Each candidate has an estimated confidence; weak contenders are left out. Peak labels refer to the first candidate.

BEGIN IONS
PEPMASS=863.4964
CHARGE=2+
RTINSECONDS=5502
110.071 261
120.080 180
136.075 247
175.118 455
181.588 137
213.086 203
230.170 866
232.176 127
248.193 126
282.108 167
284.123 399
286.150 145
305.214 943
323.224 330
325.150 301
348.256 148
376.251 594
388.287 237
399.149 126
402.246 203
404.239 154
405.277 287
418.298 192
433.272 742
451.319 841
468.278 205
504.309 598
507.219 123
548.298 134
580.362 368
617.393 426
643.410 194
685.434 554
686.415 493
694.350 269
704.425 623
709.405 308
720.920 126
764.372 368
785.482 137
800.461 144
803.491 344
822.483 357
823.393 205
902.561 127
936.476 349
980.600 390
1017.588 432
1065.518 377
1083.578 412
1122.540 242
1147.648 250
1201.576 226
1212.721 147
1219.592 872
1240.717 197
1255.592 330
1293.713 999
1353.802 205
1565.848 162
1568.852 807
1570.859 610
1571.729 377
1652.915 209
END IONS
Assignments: 175.118 y(1) +R, 685.434 y(6), 800.461 y(7) +D, 1083.578 y(10) +GPE, 1293.713 y(12) +PI, 433.272 b(1) +[+304.2071]-Q, 643.410 b(3) +PI, 286.150 y(2)-NH3, 405.277 a(1), 305.214 intact tag
Top hit: [+304.2071]-QPIGPEDVLGLQR (0.90)
Modified residues: a TMTpro tag on the N-terminus
Formula: C70[13C]7H129N19[15N]2O23
Calculated mass: 1724.9746 Da
Precursor mass error: +2.1 ppm
Bond coverage: 5 of 12
Source protein: Protein unc-119 homolog A (Unc119, Q9Z2R6)
Residues whose order the peaks leave open: P2-I3, G4-E6, V8-Q12

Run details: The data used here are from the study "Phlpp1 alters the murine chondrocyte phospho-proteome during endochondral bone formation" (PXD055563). Sample origin: Mus musculus. Experimental condition: material: chondrocytes; extract: total protein (unenriched); fraction: 03. Proteins were subjected to digestion with trypsin. Mass spectrometer used: Orbitrap Fusion Lumos.